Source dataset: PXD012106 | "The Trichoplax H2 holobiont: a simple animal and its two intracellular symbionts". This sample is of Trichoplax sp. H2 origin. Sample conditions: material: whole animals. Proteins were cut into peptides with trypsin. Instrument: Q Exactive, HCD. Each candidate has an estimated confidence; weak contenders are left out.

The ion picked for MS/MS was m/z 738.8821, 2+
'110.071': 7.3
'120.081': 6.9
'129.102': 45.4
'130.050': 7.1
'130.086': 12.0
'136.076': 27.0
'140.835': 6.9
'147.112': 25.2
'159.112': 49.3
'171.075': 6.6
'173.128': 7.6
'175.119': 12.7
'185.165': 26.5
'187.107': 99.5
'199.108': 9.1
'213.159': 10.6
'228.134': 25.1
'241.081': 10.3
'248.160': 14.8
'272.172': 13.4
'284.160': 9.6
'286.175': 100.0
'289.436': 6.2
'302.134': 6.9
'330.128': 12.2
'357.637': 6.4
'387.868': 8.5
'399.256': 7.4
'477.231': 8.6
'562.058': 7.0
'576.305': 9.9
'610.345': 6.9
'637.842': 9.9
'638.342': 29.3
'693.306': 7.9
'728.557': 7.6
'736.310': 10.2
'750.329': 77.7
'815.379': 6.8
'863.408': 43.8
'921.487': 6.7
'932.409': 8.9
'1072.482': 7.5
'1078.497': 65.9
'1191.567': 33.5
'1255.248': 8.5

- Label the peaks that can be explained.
  m/z 147.112: y1+
m/z 248.160: y2+
m/z 477.231: y4+
m/z 693.306: y6+
m/z 750.329: y7+
m/z 863.408: y8+
m/z 1078.497: y10+
m/z 1191.567: y11+
m/z 187.107: b2+
m/z 286.175: b3+
m/z 399.256: b4+
m/z 129.102: y1-H2O+
m/z 130.086: y1-NH3+
m/z 159.112: a2+
m/z 185.165: int. VL-CO
m/z 213.159: int. VL

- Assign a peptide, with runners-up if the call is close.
  SVVLSQLGSENDTK (99%)

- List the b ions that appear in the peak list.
  b2, b3 and b4.

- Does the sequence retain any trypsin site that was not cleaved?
  There are none.

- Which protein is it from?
  E3 ubiquitin-protein ligase (TRIADDRAFT_57299, B3RZ22, Trichoplax adhaerens), residues 907 to 920.